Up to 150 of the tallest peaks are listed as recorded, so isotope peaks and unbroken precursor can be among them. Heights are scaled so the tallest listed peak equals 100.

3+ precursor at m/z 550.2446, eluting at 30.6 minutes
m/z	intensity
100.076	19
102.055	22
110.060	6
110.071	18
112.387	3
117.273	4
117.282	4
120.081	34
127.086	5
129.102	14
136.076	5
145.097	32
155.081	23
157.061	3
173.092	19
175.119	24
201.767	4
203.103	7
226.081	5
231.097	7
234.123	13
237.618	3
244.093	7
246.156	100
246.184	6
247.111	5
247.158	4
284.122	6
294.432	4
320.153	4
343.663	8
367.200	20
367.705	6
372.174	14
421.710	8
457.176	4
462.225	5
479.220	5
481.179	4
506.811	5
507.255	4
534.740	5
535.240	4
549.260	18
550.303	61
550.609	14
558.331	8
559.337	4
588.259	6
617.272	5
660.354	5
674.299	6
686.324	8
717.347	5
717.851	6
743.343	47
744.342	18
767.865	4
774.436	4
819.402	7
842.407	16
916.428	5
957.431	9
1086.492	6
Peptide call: ATENFEDVGHSTDAR (very high)
Modified residues: none | Chemical formula: C67H101N21O28 | Theoretical neutral mass: 1647.7125 Da | Precursor mass error: -0.3 ppm | Share of listed intensity explained: 62% | Source protein: Cytochrome b5 (CYB5A, P00167) | Protein positions: 59-73 | Species: Homo sapiens | Observed mass: 1647.712 Da | Peptide ends: one end was not made by the enzyme | Stretches of unproven order: A1-T2, H10-S11, T12-D13
Peaks accounted for: 102.06 = E immonium, 110.07 = H immonium, 120.08 = F immonium, 145.10 = a2, 155.08 = b2-H2O, 173.09 = b2, 175.12 = y1, 203.10 = int. TE-CO, 226.08 = int. EN-H2O, 231.10 = int. TE, 244.09 = int. EN, 246.16 = y2, 247.16 = y2 M+1, 284.12 = b3-H2O, 343.66 = y6++, 372.17 = y7++, 421.71 = y8++, 462.23 = y4, 479.22 = y9++, 534.74 = y10-H2O++, 535.24 = y10-H2O++ M+1, 617.27 = y11++, 674.30 = y12++, 686.32 = y6, 743.34 = y7, 744.34 = y7 M+1, 842.41 = y8, 957.43 = y9, 1086.49 = y10

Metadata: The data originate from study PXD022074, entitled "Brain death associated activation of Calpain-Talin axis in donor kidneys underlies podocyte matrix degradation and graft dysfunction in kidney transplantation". This one is from Homo sapiens. The sample: run type: fraction series; material: kidney cortex biopsy, pooled; fraction: gel slice 22. The digestion used trypsin. Analysis was carried out on Q Exactive HF.